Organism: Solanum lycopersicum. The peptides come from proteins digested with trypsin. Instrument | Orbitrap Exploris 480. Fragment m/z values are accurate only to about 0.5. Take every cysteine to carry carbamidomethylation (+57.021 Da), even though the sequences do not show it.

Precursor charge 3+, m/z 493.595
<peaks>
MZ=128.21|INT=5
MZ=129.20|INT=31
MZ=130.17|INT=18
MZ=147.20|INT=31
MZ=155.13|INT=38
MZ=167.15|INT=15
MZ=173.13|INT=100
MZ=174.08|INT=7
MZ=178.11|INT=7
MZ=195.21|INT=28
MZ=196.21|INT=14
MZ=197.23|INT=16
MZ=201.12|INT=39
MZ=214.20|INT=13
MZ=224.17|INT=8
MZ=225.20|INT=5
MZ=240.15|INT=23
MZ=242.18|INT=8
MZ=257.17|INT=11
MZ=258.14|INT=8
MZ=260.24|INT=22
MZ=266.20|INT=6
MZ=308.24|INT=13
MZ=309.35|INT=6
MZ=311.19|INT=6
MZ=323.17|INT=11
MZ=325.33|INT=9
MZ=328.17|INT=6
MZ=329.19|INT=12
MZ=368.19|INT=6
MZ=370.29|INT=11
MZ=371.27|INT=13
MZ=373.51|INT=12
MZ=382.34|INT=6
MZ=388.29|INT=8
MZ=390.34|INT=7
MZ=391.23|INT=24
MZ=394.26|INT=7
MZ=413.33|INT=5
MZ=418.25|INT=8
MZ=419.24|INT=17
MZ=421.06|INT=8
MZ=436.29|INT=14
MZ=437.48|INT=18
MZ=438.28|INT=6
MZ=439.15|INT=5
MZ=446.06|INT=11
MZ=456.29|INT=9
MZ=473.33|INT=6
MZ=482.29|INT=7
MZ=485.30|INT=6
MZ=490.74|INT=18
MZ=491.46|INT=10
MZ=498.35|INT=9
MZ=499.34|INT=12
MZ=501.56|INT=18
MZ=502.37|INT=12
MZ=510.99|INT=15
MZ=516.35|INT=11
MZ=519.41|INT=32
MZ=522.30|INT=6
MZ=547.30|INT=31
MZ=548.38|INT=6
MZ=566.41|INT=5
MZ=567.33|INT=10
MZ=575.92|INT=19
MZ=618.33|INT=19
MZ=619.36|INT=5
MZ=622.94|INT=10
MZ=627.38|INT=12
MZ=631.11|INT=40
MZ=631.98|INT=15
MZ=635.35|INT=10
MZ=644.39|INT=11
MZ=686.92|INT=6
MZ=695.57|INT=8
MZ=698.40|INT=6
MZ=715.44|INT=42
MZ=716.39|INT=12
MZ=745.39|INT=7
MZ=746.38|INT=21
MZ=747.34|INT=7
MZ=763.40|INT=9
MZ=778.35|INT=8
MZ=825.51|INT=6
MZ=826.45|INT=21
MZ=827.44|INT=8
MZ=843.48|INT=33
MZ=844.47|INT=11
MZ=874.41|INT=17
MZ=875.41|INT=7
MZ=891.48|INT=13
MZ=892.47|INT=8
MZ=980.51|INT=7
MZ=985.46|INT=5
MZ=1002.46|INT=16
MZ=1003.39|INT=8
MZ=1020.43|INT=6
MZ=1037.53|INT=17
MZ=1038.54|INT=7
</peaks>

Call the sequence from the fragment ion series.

With m/z 493.595 and charge 3+, the precursor has a neutral mass of 1477.763 Da.

y ladder as read from the C-terminus, with water plus a proton (19.018) as the base:
y1 147.20: +128.18 = K/Q
y2 260.24: +113.04 = L/I
y3 388.29: +128.05 = K/Q
y4 516.35: +128.06 = K/Q
y5 644.39: +128.04 = K/Q
y6 715.44: +71.05 = A
y7 843.48: +128.04 = K/Q
y8 980.51: +137.03 = H
y9 1037.53: +57.02 = G
Taking the last y ion from MH+ leaves 441.24 = residues left unassigned

b ladder from the N-terminus, baseline proton = 1.007:
b2 201.12: +200.11 = a gap that may be A + E, or L/I + S, or T + V (this step gives no order)
b3 329.19: +128.07 = K/Q

From b 329.19, y 1037.53 and the neutral mass: 113.06 = L/I

Partial sequence: [gap 200.11](K/Q)LGH(K/Q)A(K/Q)(K/Q)(K/Q)L(K/Q). Each L may be isoleucine.

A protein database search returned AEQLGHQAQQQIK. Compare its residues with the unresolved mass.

The gap of 200.11 is AE, calculated 200.080.
Total: 1477.764 Da calculated, 1477.763 Da from the precursor.

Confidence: 0.99
Peak identities:
mz,ion
129.20,y1-H2O
147.20,y1
173.13,a2
201.12,b2
242.18,y2-H2O
260.24,y2
311.19,b3-H2O
329.19,b3
370.29,y3-H2O
371.27,y3-NH3
388.29,y3
418.25,b8(2+)
490.74,y8(2+)
498.35,y4-H2O
499.34,b5 or y4-NH3
516.35,y4
519.41,y9(2+)
575.92,y10(2+)
618.33,b6-H2O
627.38,y5-NH3
644.39,y5
698.40,y6-NH3
715.44,y6
716.39,y6 M+1
746.38,b7-H2O
826.45,y7-NH3
827.44,y7-NH3 M+1
843.48,y7
844.47,y7 M+1
980.51,y8
1037.53,y9
1038.54,y9 M+1